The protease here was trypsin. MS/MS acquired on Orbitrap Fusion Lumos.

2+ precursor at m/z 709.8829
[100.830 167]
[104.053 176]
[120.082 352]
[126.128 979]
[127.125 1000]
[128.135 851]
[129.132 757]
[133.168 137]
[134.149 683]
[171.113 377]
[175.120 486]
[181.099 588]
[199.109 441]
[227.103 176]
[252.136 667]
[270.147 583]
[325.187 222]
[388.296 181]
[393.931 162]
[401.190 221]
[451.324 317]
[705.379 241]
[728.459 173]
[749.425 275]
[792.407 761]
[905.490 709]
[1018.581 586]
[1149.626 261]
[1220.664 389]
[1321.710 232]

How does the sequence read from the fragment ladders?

The precursor appears at m/z 709.8829 with charge 2+; its neutral mass is 1417.751 Da.

The y series is read from the C-terminus and starts from water plus a proton (19.018):
y1 175.120: +156.102 = R
y ion 705.379: +530.259 = unidentified residues
y ion 792.407: +87.028 = S
y ion 905.490: +113.083 = L/I
y ion 1018.581: +113.091 = L/I
y ion 1149.626: +131.045 = M
y ion 1220.664: +71.038 = A
y ion 1321.710: +101.046 = T
Subtract the last y ion from the whole peptide (MH+): 97.05 = P

b series read N-terminus first; origin at a proton (1.007):
b2 199.109: +198.102 = perhaps P + T (order unknown)
b3 270.147: +71.038 = A
b4 401.190: +131.043 = M

The steps fix PTAMLLS{530.259}R, where a mass stands for residues that they leave open. Each L may be isoleucine.

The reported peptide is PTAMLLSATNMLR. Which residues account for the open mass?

ATNML accounts for the 530.259 gap (calc. 530.252).
Total: 1417.742 Da calculated, 1417.751 Da from the precursor.

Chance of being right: 99%
Peak identities:
104.053,imm M
171.113,a_2+
175.120,y_1+
181.099,b_2-H2O+
199.109,b_2+
252.136,b_3-H2O+
270.147,b_3+
401.190,b_4+
705.379,y_6+
792.407,y_7+
905.490,y_8+
1018.581,y_9+
1149.626,y_10+
1220.664,y_11+
1321.710,y_12+